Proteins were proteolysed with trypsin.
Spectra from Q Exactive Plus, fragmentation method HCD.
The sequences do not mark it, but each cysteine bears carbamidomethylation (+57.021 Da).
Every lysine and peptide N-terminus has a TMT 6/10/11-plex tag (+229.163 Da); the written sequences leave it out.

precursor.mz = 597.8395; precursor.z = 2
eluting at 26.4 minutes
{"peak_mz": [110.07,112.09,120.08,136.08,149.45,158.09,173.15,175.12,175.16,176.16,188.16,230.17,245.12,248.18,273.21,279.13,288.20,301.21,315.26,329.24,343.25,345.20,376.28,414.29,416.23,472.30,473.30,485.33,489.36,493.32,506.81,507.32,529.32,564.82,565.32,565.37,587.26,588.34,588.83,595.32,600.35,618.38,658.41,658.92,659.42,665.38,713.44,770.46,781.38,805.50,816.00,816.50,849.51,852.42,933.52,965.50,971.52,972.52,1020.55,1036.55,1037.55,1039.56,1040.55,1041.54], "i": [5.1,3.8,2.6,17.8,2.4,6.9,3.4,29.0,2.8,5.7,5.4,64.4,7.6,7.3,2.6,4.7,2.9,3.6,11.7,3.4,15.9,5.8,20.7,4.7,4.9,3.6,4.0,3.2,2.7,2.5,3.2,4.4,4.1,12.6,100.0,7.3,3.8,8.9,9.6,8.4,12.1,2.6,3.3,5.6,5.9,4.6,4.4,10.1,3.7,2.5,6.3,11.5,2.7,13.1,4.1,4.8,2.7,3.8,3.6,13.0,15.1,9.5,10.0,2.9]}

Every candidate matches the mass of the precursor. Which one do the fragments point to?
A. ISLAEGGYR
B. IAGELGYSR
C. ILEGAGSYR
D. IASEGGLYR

The answer is B. Compare the matched b and y ions: 4 for A, 11 for B, 6 for C and 6 for D.

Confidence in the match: high
Peak assignments: 175.12 = y1, 595.32 = y5, 781.38 = y7, 852.42 = y8, 343.25 = b1, 414.29 = b2, 600.35 = b4, 713.44 = b5, 770.46 = b6, 933.52 = b7, 1020.55 = b8, 158.09 = y1-NH3, 245.12 = y2-NH3, 315.26 = a1, 588.83 = parent-H2O 2+, 112.09 = immonium R-NH3, 136.08 = immonium Y, 230.17 = whole tag